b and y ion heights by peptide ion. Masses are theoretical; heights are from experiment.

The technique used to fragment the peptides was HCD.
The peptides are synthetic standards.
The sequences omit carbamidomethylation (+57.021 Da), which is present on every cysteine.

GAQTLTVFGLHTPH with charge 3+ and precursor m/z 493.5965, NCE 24
129.0659 = 29 (b2)
156.0768 = 7 (y1)
246.1217 = 3 (y4²⁺)
253.1295 = 8 (y2)
257.1244 = 19 (b3)
331.1745 = 7 (y6²⁺)
354.1772 = 5 (y3)
358.1721 = 9 (b4)
404.7086 = 32 (y7²⁺)
454.2429 = 21 (y8²⁺)
471.2562 = 6 (b5)
491.2361 = 10 (y4)
504.7667 = 67 (y9²⁺)
561.3087 = 43 (y10²⁺)
611.8326 = 100 (y11²⁺)
661.3416 = 14 (y6)
675.8619 = 28 (y12²⁺)
808.4100 = 25 (y7)
907.4785 = 4 (y8)
1008.5261 = 6 (y9)

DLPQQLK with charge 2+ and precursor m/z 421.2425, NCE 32
147.1128 = 10 (y1)
229.1183 = 11 (b2)
260.1969 = 4 (y2)
307.1870 = 92 (y5²⁺)
388.2554 = 15 (y3)
516.3140 = 18 (y4)
613.3668 = 100 (y5)

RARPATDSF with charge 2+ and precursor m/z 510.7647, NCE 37
166.0863 = 17 (y1)
228.1455 = 1 (b2)
241.1533 = 1 (b4²⁺)
253.1183 = 13 (y2)
276.6719 = 2 (b5²⁺)
327.1957 = 3 (b6²⁺)
368.1452 = 1 (y3)
384.2466 = 4 (b3)
384.7092 = 100 (b7²⁺)
428.2252 = 8 (b8²⁺)
469.1929 = 1 (y4)
552.3365 = 1 (b5)
653.3842 = 1 (b6)
768.4111 = 1 (b7)
793.3839 = 2 (y7)
864.4210 = 4 (y8)

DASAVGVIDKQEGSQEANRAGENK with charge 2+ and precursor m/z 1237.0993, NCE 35
147.1128 = 2 (y1)
187.0713 = 25 (b2)
261.1557 = 14 (y2)
274.1034 = 50 (b3)
345.1405 = 93 (b4)
390.1983 = 2 (y3)
444.2089 = 42 (b5)
447.2198 = 16 (y4)
501.2303 = 100 (b6)
518.2569 = 17 (y5)
600.2988 = 56 (b7)
674.3580 = 15 (y6)
713.3828 = 12 (b8)
759.3506 = 11 (y14²⁺)
788.4009 = 19 (y7)
823.3981 = 65 (y15²⁺)
828.4098 = 6 (b9)
859.4380 = 41 (y8)
880.9116 = 27 (y16²⁺)
937.4536 = 38 (y17²⁺)
978.4745 = 8 (b19²⁺)
986.9878 = 13 (y18²⁺)
988.4807 = 23 (y9)
1013.9930 = 4 (b20²⁺)
1015.4985 = 65 (y19²⁺)
1065.0327 = 34 (y20²⁺)
1084.5634 = 15 (b11)
1100.5513 = 18 (y21²⁺)
1107.0250 = 13 (b22²⁺)
1116.5392 = 15 (y10)
1144.0673 = 20 (y22²⁺)
1164.0465 = 13 (b23²⁺)
1179.5858 = 37 (y23²⁺)
1203.5713 = 14 (y11)
1213.6060 = 12 (b12)
1260.5928 = 54 (y12)
1270.6273 = 3 (b13)
1389.6353 = 32 (y13)
1517.6938 = 12 (y14)